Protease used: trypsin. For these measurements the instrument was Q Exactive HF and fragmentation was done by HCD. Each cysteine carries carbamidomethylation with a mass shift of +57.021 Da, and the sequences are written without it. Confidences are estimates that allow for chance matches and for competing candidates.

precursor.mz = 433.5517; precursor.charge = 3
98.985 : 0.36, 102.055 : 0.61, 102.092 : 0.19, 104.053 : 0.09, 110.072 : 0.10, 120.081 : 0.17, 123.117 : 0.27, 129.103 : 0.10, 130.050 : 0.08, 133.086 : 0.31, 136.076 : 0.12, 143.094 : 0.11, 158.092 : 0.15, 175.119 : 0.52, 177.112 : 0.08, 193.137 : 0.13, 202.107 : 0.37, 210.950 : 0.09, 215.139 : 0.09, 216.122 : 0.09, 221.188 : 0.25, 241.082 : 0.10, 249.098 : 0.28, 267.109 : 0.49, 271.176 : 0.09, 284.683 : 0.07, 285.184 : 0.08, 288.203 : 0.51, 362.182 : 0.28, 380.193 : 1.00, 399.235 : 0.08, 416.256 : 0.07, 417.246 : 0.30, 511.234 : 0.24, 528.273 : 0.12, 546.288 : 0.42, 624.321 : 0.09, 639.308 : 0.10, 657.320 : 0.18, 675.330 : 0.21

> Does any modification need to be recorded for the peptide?
No, nothing to report.

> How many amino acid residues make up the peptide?
10 residues in total.

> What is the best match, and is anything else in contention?
EHLMLEEELR
Confidence in the match: firm

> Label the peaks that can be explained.
m/z 175.119: y_1
m/z 288.203: y_2
m/z 417.246: y_3
m/z 546.288: y_4
m/z 675.330: y_5
m/z 267.109: b_2
m/z 380.193: b_3
m/z 511.234: b_4
m/z 624.321: b_5
m/z 158.092: y_1-NH3
m/z 271.176: y_2-NH3
m/z 399.235: y_3-H2O
m/z 528.273: y_4-H2O
m/z 657.320: y_5-H2O
m/z 249.098: b_2-H2O
m/z 362.182: b_3-H2O
m/z 102.055: a_1
m/z 104.053: imm M
m/z 110.072: imm H

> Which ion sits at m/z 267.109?
The peak at m/z 267.109 is the ion b_2, which here means the first 2 residues (EH), charge 1+.

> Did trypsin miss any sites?
Missed cleavages: none.